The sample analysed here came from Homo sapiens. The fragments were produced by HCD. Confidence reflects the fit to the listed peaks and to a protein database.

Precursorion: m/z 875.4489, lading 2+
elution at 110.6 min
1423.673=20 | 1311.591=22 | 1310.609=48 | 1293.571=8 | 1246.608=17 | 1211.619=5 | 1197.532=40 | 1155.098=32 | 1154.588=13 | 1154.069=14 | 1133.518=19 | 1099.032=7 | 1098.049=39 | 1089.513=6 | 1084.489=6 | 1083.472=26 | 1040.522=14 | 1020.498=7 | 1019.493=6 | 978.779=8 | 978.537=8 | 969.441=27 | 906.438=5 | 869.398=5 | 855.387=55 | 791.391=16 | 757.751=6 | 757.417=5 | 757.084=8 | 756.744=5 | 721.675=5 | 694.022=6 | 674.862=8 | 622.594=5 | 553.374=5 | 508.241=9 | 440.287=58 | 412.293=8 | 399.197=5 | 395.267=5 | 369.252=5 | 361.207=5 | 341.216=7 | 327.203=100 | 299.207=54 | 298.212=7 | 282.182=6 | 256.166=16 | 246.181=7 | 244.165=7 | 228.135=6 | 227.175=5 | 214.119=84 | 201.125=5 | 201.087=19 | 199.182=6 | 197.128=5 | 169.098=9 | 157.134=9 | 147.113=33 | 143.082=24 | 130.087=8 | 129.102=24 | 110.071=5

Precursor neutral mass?
Applying (m/z − 1.00728) × 2 yields 1748.883 Da.

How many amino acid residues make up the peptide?
16 residues in total.

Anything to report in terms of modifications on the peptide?
Yes. To be listed: oxidation on M13.

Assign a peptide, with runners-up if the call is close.
AAAIILNNNPSYM[Oxidation]DVK
Confidence: 0.99

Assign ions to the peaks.
- 147.11: y1
- 246.18: y2
- 361.21: y3
- 508.24: y4
- 855.39: y7
- 969.44: y8
- 1083.47: y9
- 1197.53: y10
- 1310.61: y11
- 1423.67: y12
- 143.08: b2
- 214.12: b3
- 327.20: b4
- 440.29: b5
- 553.37: b6
- 129.10: y1-H2O
- 130.09: y1-NH3
- 791.39: y7-CH4SO
- 1133.52: y10-CH4SO
- 1246.61: y11-CH4SO
- 1293.57: y11-NH3
- 299.21: a4
- 412.29: a5
- 199.18: int. II-CO
- 227.18: int. II
- 228.14: int. LN
- 256.17: int. AAI
- 298.21: int. AII
- 341.22: int. ILN
- 369.25: int. AAII

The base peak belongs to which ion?
The ion b4 gives the peak at m/z 327.203; it corresponds to the first 4 residues (AAAI), charge 1+.

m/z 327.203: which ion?
That's b4 at m/z 327.203, in other words the first 4 residues (AAAI), charge 1+.

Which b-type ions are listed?
b2, b3, b4, b5 and b6.

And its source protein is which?
Microsomal triglyceride transfer protein large subunit (MTTP, P55157), residues 543 to 558.